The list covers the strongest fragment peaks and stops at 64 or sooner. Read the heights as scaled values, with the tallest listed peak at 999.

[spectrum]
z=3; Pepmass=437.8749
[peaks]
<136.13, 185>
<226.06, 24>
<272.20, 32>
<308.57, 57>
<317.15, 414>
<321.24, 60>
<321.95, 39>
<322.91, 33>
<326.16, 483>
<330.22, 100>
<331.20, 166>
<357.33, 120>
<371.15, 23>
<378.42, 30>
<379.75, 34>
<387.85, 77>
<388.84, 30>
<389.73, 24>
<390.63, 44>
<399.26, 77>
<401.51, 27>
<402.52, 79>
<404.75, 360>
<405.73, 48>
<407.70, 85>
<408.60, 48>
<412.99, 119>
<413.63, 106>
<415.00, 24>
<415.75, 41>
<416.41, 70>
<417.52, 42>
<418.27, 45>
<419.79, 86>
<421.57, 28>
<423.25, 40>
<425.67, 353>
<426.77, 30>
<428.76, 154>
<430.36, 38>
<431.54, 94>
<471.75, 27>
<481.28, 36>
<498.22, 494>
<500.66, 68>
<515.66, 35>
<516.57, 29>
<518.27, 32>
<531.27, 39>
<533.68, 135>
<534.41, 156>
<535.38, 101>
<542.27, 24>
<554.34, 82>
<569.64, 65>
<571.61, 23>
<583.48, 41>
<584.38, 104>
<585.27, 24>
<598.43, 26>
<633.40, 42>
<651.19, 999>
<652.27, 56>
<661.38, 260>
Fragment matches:
imm. Y	136.13
y2	272.20
y5-H2O^2+	317.15
y5^2+	326.16
b5^2+	331.20
y6^2+	407.70
b4	498.22
y4	554.34
y5	651.19
y5 iso1	652.27
b5	661.38
Best match: KLQQYPDS(+79.97)PR
Confidence in the match: 0.95
Formula: C54H87N16O20P
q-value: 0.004
Neutral mass: 1310.603 Da
Residues whose order the peaks leave open: K1-Q4, D7-S8, P9-R10

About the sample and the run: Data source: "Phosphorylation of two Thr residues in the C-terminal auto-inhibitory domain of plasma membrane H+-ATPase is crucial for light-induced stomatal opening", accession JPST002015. Organism(s): Arabidopsis thaliana. Conditions of this sample: material: guard cell protoplasts; extract: phosphopeptides (HAMMOC enrichment). The digesting enzyme was trypsin. Recorded on LTQ Orbitrap. MS2 resolution: low (0.5 m/z tolerance).